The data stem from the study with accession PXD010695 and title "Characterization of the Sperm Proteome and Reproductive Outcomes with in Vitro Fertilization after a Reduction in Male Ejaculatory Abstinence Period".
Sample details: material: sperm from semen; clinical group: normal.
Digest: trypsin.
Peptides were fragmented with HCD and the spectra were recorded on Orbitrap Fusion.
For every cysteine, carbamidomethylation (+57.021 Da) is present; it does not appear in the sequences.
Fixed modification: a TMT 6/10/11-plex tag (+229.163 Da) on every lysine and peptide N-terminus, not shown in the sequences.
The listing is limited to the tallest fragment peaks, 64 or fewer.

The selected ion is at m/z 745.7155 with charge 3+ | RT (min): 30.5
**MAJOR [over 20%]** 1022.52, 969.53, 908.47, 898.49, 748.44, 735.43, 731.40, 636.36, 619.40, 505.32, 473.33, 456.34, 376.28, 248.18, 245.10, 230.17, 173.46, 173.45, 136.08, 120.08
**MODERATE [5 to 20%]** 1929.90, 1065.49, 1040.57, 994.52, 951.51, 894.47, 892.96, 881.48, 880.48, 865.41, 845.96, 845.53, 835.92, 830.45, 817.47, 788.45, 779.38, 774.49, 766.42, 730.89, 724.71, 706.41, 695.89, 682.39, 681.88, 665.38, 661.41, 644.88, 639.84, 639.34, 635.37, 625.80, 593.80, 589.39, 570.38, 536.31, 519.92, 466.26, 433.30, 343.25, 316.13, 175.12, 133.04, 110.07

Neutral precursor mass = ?
In daltons, 2234.125, from (m/z − 1.00728) × 3.

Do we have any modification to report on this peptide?
Yes. The peptide carries the following: oxidation on M8.

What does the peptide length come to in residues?
The peptide has 14 residues.

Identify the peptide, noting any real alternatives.
LLYECNPM[+15.9949]AYVMEK (prob. 0.99)

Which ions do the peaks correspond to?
[(133.04, "Imm-C(cam)"), (136.08, "Imm-Y"), (230.17, "intact tag"), (245.10, "int PM[+15.9949]"), (316.13, "int PM[+15.9949]A"), (343.25, "b1"), (376.28, "y1"), (456.34, "b2"), (505.32, "y2"), (619.40, "b3"), (636.36, "y3"), (735.43, "y4"), (748.44, "b4"), (880.48, "y5-H2O"), (898.49, "y5"), (908.47, "b5"), (969.53, "y6"), (994.52, "a6"), (1022.52, "b6")]

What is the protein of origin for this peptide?
Fructose-1,6-bisphosphatase 1 (FBP1, P09467), residues 278 to 291.